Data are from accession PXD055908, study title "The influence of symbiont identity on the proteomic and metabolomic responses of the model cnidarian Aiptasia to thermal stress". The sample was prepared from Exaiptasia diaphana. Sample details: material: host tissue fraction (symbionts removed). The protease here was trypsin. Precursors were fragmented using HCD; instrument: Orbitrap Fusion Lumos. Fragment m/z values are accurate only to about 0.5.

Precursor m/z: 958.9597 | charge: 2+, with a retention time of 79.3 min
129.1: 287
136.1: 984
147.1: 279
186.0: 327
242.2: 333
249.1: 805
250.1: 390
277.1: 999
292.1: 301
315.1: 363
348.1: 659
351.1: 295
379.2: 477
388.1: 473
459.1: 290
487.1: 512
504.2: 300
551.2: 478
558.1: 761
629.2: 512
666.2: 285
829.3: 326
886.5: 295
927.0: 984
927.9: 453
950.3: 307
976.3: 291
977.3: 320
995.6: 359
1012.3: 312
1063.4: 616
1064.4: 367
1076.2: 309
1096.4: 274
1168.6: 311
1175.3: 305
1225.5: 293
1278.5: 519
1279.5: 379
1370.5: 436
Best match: YLAYQSQSFYDSLGFK
Chance of being right: 99%
Runners-up: none found
Modifications: none | Chemical formula: C91H125N19O27 | Precursor mass error: +2.9 ppm | Bonds covered: 10 of 15 | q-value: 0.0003 | Protein: Aminopeptidase (A0A913YS51) | Protein positions: 736-751 | Taxon: Exaiptasia diaphana | Measured neutral mass: 1915.905 Da | Stretches of unproven order: Y1-L2, Y4-Q5, S6-Q7, S12-L13, G14-F15
Identified fragments: 277.1 = b2, 249.1 = a2, 348.1 = b3, 1063.4 = y9, 1278.5 = y11, 551.2 = y5, 1279.5 = y11 13C, 1064.4 = y9 13C, 829.3 = y7, 351.1 = y3, 976.3 = y8, 129.1 = y1-H2O, 666.2 = y6, 147.1 = y1